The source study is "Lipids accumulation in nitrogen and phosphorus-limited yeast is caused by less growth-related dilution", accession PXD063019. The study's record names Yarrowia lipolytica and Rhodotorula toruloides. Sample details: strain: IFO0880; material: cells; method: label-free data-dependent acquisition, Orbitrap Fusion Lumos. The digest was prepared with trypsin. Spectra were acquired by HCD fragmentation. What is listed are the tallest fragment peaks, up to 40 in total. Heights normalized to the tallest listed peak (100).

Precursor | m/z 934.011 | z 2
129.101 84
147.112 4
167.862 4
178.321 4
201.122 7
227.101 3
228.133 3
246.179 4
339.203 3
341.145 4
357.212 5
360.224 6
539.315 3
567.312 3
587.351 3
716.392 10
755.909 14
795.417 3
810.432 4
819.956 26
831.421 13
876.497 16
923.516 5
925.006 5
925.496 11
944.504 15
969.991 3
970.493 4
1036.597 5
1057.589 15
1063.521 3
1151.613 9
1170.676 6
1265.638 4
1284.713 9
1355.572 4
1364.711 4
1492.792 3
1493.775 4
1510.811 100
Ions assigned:
y1 +K 147.112
y2 +V 246.179
y3 +N 360.224
y5 +NL 587.351
y6 +E 716.392
y7 +D 831.421
y8 +L 944.504
y9 +L 1057.589
y10 +L 1170.676
y11 +N 1284.713
y13 +PE 1510.811
y13 2+ 755.909
y14 2+ +K 819.956
y15 2+ +L 876.497
b3 +DLK 357.212
b7 810.432
b8 +L 923.516
b9 +L 1036.597
y1-H2O 129.101
y13-H2O 1492.792
y13-NH3 1493.775
b3-H2O 339.203
b10-H2O 2+ 567.312
a2 201.122
precursor-H2O 2+ 925.006
precursor-NH3 2+ 925.496
internal PE 227.101
internal NL 228.133
internal PEN 341.145
Proposed sequence: DLKPENLLLDENLNVK (secure, 99%)
Elemental formula: C82H139N21O28; Intensity explained: 90%; Backbone bonds with an ion: 13 of 15; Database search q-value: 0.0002; Stretches of unproven order: P4-E5, N12-L13